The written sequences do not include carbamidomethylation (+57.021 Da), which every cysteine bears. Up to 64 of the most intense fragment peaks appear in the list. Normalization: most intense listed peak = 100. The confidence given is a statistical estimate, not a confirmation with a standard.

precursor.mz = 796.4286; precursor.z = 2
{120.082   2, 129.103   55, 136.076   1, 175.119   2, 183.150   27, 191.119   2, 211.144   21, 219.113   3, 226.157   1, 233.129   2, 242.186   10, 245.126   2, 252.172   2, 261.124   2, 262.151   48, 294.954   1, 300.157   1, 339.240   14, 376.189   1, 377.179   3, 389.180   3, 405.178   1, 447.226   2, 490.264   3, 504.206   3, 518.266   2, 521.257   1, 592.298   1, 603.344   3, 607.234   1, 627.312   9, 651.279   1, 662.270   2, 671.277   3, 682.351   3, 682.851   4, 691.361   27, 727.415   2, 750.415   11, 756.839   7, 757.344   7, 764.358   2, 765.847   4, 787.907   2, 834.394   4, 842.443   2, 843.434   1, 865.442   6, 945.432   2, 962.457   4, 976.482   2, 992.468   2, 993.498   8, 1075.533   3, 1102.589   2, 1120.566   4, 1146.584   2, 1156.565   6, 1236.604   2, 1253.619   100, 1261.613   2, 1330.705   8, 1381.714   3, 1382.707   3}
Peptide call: PLKPYQDFIIDSR, probability 0.99
Mods: none
Formula: C74H114N18O21
Monoisotopic mass: 1590.8406 Da
Precursor mass error: +1.3 ppm
Backbone bonds with an ion: 11 of 12
Observed mass: 1590.843 Da
Matched peaks: 120.08 immonium F, 136.08 immonium Y, 175.12 y(1), 183.15 a(2), 211.14 b(2), 226.16 internal KP, 233.13 internal PY-CO, 242.19 internal LK, 245.13 y(2)-NH3, 261.12 internal PY, 262.15 y(2), 339.24 b(3), 376.19 internal DFI, 377.18 y(3), 389.18 internal PYQ, 490.26 y(4), 504.21 internal PYQD, 603.34 y(5), 627.31 y(10)++, 651.28 internal PYQDF, 682.35 y(11)-H2O++, 682.85 y(11)-NH3++, 691.36 y(11)++, 727.42 b(6), 750.42 y(6), 764.36 internal PYQDFI, 842.44 b(7), 865.44 y(7), 976.48 y(8)-NH3, 993.50 y(8), 1102.59 b(9), 1156.57 y(9), 1253.62 y(10), 1330.71 b(11), 1381.71 y(11), 1382.71 y(11) isotope

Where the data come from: The origin of the sample is Homo sapiens. Which fragmentation method? HCD.